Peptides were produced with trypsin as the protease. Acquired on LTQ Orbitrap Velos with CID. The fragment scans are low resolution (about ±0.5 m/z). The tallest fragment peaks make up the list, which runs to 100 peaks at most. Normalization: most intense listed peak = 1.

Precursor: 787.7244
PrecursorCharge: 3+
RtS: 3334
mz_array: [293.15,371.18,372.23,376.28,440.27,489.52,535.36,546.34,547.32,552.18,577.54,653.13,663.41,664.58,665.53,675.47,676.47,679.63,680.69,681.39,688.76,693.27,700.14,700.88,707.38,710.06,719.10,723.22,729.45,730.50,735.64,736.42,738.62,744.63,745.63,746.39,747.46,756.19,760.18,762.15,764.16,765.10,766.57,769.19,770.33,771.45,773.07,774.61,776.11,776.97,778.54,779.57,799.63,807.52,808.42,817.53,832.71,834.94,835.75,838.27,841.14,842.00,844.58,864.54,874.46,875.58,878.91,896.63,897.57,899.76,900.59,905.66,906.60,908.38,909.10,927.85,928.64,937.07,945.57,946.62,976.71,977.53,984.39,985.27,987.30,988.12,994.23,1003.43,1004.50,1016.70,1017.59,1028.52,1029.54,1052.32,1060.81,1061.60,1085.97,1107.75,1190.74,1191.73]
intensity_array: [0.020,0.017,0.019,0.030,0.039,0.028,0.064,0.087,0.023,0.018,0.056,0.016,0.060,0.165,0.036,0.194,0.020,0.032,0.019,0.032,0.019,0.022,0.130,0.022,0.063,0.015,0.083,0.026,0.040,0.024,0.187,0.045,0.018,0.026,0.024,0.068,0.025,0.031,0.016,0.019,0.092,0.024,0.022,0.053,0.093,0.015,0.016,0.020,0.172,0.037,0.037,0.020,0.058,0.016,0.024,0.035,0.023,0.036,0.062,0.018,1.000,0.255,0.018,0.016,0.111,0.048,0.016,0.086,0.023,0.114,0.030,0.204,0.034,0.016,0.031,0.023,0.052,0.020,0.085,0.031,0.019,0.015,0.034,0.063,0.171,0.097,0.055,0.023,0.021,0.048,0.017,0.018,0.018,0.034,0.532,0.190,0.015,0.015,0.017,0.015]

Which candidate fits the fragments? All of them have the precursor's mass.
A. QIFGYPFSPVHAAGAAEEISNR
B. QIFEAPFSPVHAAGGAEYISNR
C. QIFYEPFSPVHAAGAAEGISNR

QIFYEPFSPVHAAGAAEGISNR, labeled C. A count of matched b and y ions gives 10 for A, 9 for B and 23 for C.

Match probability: 0.99
Fragment assignments:
mz,ion
376.28,y3
546.34,y5
547.32,y5 13C
664.58,b11-H2O^2
675.47,y6 or y14^2
681.39,b5
700.14,b12-H2O^2
719.10,y15^2
735.64,b13-H2O^2
746.39,y7
747.46,y7 13C
764.16,b14-H2O^2
778.54,b6
779.57,b6 13C
808.42,b15^2
817.53,y8
841.14,y17^2
874.46,y9
875.58,y9 13C
896.63,y18-H2O^2
899.76,b17-H2O^2
905.66,y18^2
937.07,b18^2
945.57,y10
946.62,y10 13C
987.30,y19^2
1060.81,y20^2